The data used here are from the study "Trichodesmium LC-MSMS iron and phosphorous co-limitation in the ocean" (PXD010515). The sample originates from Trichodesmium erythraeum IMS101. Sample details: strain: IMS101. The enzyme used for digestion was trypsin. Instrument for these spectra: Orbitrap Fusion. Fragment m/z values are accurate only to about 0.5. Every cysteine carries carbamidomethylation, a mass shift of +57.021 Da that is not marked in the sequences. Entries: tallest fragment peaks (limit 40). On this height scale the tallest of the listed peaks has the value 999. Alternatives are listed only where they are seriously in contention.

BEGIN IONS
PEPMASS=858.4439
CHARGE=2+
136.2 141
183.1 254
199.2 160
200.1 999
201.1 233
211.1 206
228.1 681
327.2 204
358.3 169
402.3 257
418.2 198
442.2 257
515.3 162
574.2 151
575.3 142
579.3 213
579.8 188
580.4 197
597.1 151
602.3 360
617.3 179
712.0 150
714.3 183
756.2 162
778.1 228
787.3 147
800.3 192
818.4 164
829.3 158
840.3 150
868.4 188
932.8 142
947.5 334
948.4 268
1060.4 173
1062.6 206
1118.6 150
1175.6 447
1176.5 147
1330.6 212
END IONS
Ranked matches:
* NIVDVGGGDATN(deam)SIALAK | very high, 98%
Modified residues: deamidation on N12 | Calculated mass: 1714.8737 Da | Precursor mass error: -0.3 ppm | Protein match: O-methyltransferase, family 2 (Tery_3121, Q10ZS1) | Measured neutral mass: 1714.873 Da
Labelled peaks: 200.1 -> a2, 211.1 -> b2-NH3, 228.1 -> b2, 327.2 -> b3, 402.3 -> y4, 442.2 -> b4, 515.3 -> y5, 579.3 -> y13-H2O²⁺, 602.3 -> y6, 800.3 -> y8-H2O, 818.4 -> y8, 1118.6 -> y12, 1175.6 -> y13, 1176.5 -> y13 isotope